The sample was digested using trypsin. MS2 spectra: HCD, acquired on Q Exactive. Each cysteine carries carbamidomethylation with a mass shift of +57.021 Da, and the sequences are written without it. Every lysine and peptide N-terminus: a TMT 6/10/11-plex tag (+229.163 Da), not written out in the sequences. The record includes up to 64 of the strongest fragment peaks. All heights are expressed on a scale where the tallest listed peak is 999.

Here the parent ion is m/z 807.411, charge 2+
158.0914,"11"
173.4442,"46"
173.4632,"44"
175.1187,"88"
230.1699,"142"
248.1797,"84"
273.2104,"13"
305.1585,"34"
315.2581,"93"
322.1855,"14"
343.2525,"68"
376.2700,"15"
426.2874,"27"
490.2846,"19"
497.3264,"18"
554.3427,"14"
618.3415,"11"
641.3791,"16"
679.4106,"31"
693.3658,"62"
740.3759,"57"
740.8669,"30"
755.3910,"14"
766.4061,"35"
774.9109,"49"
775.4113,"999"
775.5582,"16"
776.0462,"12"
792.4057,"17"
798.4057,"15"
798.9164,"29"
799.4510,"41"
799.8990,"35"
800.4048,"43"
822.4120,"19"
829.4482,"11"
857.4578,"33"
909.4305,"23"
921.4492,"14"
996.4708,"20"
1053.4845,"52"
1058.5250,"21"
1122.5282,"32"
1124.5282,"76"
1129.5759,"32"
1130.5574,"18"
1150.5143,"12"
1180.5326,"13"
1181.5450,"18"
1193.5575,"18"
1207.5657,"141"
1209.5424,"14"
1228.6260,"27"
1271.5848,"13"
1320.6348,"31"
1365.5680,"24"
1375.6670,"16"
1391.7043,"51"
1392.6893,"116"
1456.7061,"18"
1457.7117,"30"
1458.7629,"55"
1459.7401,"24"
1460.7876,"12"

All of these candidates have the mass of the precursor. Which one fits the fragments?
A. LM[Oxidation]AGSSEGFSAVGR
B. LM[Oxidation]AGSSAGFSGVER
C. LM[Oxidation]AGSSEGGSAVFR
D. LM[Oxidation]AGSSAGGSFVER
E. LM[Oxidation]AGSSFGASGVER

Candidate C. In terms of matched b and y ions, the counts are 13 for A, 11 for B, 16 for C, 11 for D and 11 for E.

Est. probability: 0.99
Peak annotations: y1 = 175.12; y2 = 322.19; y7 = 693.37; y8 = 822.41; y9 = 909.43; y10 = 996.47; y11 = 1053.48; y12 = 1124.53; y13 = 1271.58; b1 = 343.25; b2 = 490.28; b4 = 618.34; b6 = 792.41; b7 = 921.45; b10 = 1122.53; b11 = 1193.56; y1-17 = 158.09; y2-17 = 305.16; y13-64 = 1207.57; b2-64 = 426.29; b3-64 = 497.33; b4-64 = 554.34; b5-64 = 641.38; b7-64 = 857.46; b10-64 = 1058.53; b12-64 = 1228.63; a1 = 315.26; p-64^2 = 775.41; p-18^2 = 798.41; whole tag = 230.17